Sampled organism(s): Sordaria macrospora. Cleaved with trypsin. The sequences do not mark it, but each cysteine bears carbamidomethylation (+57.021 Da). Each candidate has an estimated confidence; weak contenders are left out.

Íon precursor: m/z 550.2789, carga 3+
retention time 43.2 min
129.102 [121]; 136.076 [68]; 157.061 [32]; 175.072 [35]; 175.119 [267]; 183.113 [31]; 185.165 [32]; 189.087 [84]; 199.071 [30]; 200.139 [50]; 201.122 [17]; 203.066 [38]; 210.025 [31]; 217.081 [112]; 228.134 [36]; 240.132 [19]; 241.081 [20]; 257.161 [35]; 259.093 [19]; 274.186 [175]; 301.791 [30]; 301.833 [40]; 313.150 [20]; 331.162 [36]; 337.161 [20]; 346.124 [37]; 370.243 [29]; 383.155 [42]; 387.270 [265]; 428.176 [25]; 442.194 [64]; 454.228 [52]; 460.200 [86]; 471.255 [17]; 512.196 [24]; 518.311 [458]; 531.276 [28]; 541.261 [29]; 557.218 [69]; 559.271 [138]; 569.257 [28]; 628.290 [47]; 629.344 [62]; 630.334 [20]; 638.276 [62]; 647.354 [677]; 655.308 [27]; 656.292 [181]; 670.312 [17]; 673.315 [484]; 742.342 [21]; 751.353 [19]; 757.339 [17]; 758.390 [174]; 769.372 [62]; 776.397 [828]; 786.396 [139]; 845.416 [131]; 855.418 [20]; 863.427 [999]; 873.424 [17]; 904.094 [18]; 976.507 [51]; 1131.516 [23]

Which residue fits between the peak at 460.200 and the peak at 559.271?
A residue mass of 99.068, that of valine (V), matches the observed gap of 99.071.

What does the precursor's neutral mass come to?
A neutral mass of 1647.815 Da follows from (m/z − 1.00728) × 3.

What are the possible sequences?
  SDKEVNISEEMLVR (99%)

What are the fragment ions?
a2 175.07 | y1 175.12 | internal-IS-H2O 183.11 | internal-SE-CO 189.09 | internal-SE-H2O 199.07 | internal-NI-CO 200.14 | internal-IS 201.12 | b2 203.07 | internal-SE 217.08 | internal-NI 228.13 | internal-EE-H2O 241.08 | y2-NH3 257.16 | internal-EE 259.09 | y2 274.19 | b3-H2O 313.15 | b3 331.16 | b6²⁺ 337.16 | internal-SEE 346.12 | y3-NH3 370.24 | y3 387.27 | b4-H2O 442.19 | b4 460.20 | internal-KEVN 471.26 | y4 518.31 | a5 531.28 | b5-H2O 541.26 | b5 559.27 | y5-H2O 629.34 | y5 647.35 | b6-H2O 655.31 | b6-NH3 656.29 | b6 673.32 | y6-H2O 758.39 | b7-NH3 769.37 | y6 776.40 | b7 786.40 | y7-H2O 845.42 | b8-H2O 855.42 | y7 863.43 | b8 873.42 | y8 976.51 | b10 1131.52

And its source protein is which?
Nucleoporin NUP82 (SMACR_05282, A0A8S8ZLS3), residues 731 to 744.

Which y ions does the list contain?
y1, y2, y3, y4, y5, y6, y7 and y8.

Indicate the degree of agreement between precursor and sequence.
The calculated m/z comes out at 550.2785, for an error of +0.7 ppm.